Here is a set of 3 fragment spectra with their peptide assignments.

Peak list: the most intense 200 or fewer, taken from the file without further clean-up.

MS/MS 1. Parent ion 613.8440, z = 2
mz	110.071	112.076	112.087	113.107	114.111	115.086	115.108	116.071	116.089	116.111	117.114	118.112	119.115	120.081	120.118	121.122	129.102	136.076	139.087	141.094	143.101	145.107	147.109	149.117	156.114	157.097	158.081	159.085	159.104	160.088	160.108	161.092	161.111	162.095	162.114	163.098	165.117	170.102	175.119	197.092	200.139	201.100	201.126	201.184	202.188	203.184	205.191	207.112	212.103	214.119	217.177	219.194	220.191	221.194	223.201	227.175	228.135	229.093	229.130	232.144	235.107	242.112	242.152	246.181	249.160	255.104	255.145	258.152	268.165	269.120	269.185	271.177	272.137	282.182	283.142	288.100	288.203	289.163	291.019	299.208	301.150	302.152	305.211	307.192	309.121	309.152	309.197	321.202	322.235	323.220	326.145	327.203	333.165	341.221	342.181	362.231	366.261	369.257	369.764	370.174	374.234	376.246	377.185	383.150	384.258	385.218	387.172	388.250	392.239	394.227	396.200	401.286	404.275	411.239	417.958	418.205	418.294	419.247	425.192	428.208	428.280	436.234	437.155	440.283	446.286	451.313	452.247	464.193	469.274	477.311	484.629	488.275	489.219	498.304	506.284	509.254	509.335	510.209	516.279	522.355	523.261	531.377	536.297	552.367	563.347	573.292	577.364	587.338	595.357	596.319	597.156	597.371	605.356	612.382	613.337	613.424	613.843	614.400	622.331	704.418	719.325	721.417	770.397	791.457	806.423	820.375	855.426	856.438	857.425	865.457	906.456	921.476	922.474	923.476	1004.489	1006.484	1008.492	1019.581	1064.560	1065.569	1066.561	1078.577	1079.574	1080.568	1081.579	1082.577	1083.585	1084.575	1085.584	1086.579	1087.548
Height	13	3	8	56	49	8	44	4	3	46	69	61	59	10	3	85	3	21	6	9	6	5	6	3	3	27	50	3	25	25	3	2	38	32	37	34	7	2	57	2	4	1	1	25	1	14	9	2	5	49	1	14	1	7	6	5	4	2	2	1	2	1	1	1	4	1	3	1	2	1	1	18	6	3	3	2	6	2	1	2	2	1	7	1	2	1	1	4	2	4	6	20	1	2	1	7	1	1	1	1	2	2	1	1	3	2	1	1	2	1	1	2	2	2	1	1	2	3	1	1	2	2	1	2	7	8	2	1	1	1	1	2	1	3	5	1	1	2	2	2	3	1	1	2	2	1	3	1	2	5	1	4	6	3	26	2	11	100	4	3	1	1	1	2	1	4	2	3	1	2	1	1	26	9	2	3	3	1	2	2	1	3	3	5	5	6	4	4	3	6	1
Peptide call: [iTRAQ8plex]-GGSVVSFNR, probability 90%
Peak identities: [(112.087, "immonium R-NH3"), (113.107, "reporter ion"), (114.111, "reporter ion"), (115.108, "reporter ion"), (116.111, "reporter ion"), (117.114, "reporter ion"), (118.112, "reporter ion"), (119.115, "reporter ion"), (120.118, "reporter ion"), (121.122, "reporter ion"), (175.119, "y1"), (272.137, "y2-NH3"), (289.163, "y2"), (305.211, "cleaved tag"), (362.231, "b1"), (396.200, "y7-NH3^2"), (436.234, "y3"), (488.275, "b3-H2O"), (506.284, "b3"), (523.261, "y4"), (577.364, "a4"), (587.338, "b4-H2O"), (605.356, "b4"), (613.843, "precursor^2"), (622.331, "y5"), (704.418, "b5"), (791.457, "b6"), (865.457, "y8")]

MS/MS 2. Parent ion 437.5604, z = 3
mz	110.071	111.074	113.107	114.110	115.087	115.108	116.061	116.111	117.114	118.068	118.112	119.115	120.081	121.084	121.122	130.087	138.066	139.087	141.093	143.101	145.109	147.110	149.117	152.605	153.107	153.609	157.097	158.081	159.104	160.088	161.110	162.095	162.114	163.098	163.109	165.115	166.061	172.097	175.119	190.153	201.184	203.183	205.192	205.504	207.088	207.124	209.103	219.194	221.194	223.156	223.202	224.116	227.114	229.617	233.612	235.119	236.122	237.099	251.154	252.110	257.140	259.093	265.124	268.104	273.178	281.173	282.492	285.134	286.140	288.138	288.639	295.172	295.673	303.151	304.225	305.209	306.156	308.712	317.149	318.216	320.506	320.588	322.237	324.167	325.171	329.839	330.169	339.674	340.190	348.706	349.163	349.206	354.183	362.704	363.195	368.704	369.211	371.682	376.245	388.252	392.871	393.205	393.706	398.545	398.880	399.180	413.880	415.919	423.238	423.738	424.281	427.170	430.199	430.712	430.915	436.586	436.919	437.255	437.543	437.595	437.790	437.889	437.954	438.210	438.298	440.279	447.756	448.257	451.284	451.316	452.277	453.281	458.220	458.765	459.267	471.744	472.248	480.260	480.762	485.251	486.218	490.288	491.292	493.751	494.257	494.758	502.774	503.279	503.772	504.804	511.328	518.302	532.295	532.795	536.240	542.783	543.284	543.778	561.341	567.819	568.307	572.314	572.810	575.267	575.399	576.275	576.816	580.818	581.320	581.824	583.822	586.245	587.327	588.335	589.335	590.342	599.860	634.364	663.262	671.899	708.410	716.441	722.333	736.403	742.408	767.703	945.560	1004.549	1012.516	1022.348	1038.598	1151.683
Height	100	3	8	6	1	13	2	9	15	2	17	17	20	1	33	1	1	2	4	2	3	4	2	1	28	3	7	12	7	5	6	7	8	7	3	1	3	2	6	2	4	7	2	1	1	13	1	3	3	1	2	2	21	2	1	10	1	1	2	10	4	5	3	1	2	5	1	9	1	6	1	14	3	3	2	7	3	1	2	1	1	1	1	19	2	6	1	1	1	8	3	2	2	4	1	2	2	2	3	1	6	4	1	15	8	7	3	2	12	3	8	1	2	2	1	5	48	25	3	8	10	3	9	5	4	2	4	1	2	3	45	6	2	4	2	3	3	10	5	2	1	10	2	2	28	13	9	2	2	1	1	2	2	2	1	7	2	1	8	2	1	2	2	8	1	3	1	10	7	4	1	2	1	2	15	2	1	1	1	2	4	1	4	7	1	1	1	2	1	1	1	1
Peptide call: [iTRAQ8plex]-FHFHNPHA, probability 95%
Peak identities: [(110.071, "immonium H"), (111.074, "immonium H M+1"), (113.107, "reporter ion"), (114.110, "reporter ion"), (115.108, "reporter ion"), (116.111, "reporter ion"), (117.114, "reporter ion"), (118.112, "reporter ion"), (119.115, "reporter ion"), (121.122, "reporter ion"), (207.124, "internal PH-CO"), (209.103, "y2-H2O"), (227.114, "y2"), (235.119, "internal PH"), (236.122, "internal PH M+1"), (252.110, "internal HN"), (257.140, "internal HF-CO"), (285.134, "internal HF"), (286.140, "internal HF M+1"), (288.138, "y5^2"), (288.639, "y5^2 M+1"), (295.172, "b2^2"), (295.673, "b2^2 M+1"), (305.209, "cleaved tag"), (306.156, "y3-H2O"), (324.167, "y3"), (325.171, "y3 M+1"), (349.163, "internal HNP"), (368.704, "b3^2"), (424.281, "a1"), (430.199, "y7^2"), (452.277, "b1"), (453.281, "b1 M+1"), (485.251, "b5-H2O^2"), (486.218, "internal HNPH"), (494.257, "b5^2"), (494.758, "b5^2 M+1"), (542.783, "b6^2"), (543.284, "b6^2 M+1"), (561.341, "a2"), (575.267, "y5"), (576.275, "y5 M+1"), (589.335, "b2"), (590.342, "b2 M+1"), (708.410, "a3"), (722.333, "y6"), (736.403, "b3")]

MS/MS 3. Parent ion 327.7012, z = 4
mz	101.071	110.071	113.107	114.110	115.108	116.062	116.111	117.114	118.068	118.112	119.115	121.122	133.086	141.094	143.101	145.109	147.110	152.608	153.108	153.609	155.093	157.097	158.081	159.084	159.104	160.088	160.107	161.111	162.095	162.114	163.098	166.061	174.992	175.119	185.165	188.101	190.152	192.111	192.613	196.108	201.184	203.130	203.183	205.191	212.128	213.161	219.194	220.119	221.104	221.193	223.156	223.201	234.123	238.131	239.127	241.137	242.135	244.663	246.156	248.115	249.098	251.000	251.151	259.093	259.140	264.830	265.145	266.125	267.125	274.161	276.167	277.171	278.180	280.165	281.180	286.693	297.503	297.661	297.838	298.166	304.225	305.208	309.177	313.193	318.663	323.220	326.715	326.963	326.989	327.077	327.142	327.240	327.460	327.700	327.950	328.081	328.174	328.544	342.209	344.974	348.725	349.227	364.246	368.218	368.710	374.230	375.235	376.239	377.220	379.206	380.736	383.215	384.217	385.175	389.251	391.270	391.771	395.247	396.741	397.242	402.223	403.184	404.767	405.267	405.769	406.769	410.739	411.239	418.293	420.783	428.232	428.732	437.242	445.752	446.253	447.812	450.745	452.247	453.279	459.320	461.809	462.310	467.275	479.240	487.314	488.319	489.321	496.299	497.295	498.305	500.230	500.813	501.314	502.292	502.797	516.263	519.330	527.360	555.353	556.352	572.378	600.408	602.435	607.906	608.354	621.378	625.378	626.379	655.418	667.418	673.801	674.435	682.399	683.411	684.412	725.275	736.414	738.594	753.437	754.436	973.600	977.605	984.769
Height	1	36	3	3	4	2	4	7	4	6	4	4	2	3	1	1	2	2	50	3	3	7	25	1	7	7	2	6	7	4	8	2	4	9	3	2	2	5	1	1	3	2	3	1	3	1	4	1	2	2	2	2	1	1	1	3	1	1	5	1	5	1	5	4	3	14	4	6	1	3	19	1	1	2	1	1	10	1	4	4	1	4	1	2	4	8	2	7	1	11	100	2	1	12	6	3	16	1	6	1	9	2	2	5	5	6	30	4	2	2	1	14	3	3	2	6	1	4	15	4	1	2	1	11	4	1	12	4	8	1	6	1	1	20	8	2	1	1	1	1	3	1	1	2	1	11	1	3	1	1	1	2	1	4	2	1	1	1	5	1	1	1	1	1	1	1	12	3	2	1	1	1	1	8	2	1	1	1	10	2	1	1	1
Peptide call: [iTRAQ8plex]-LHQHLVTR, probability 99%
Peak identities: [(101.071, "immonium Q"), (110.071, "immonium H"), (113.107, "reporter ion"), (114.110, "reporter ion"), (115.108, "reporter ion"), (116.111, "reporter ion"), (117.114, "reporter ion"), (118.112, "reporter ion"), (119.115, "reporter ion"), (121.122, "reporter ion"), (175.119, "y1"), (244.663, "y4^2"), (259.140, "y2-NH3"), (274.161, "b4^3"), (276.167, "y2"), (277.171, "y2 M+1"), (278.180, "b2^2"), (297.503, "y7^3"), (297.838, "y7^3 M+1"), (313.193, "y5^2"), (327.700, "precursor^4"), (327.950, "precursor^4 M+1"), (342.209, "b3^2"), (368.218, "y6-H2O^2"), (368.710, "y6-NH3^2"), (375.235, "y3"), (376.239, "y3 M+1"), (377.220, "y6^2"), (379.206, "internal QHL"), (402.223, "b4-NH3^2"), (403.184, "internal HQH"), (410.739, "b4^2"), (411.239, "b4^2 M+1"), (418.293, "b1"), (437.242, "y7-NH3^2"), (445.752, "y7^2"), (446.253, "y7^2 M+1"), (467.275, "b5^2"), (488.319, "y4"), (489.321, "y4 M+1"), (527.360, "a2"), (555.353, "b2"), (556.352, "b2 M+1"), (608.354, "y5-NH3"), (625.378, "y5"), (626.379, "y5 M+1"), (655.418, "a3"), (683.411, "b3"), (684.412, "b3 M+1"), (736.414, "y6-NH3"), (753.437, "y6"), (754.436, "y6 M+1")]

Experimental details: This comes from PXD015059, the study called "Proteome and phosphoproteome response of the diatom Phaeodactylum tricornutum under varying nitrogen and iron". The sample was sourced from Phaeodactylum tricornutum. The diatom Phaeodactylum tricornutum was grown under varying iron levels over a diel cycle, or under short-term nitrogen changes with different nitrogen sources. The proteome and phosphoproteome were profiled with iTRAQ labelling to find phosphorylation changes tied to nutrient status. Protease used: trypsin. The data come from LTQ Orbitrap Velos.